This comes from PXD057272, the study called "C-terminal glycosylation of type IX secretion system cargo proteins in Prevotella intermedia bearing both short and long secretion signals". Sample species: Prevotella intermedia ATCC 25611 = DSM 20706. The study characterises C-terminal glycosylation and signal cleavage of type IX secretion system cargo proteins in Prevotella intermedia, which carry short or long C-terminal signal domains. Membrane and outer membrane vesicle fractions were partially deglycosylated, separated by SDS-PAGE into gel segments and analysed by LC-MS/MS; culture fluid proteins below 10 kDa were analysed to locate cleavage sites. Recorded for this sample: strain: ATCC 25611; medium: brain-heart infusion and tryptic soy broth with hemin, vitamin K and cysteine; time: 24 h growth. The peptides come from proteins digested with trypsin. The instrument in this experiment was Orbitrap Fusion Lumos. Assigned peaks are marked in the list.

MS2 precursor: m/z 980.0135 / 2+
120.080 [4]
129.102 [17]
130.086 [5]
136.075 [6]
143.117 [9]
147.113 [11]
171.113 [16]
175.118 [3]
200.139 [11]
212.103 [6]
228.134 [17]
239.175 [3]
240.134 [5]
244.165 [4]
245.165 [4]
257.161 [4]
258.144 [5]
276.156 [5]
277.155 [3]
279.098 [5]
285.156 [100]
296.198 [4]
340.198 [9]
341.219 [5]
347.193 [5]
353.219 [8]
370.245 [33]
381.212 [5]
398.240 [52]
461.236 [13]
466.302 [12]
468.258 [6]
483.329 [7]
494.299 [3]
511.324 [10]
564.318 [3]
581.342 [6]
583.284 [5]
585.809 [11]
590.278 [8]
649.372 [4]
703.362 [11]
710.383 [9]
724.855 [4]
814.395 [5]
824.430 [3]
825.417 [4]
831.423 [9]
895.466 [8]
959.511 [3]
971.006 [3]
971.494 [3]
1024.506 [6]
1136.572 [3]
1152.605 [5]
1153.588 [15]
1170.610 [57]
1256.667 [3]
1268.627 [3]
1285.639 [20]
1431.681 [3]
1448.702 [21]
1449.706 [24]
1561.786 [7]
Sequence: no reliable match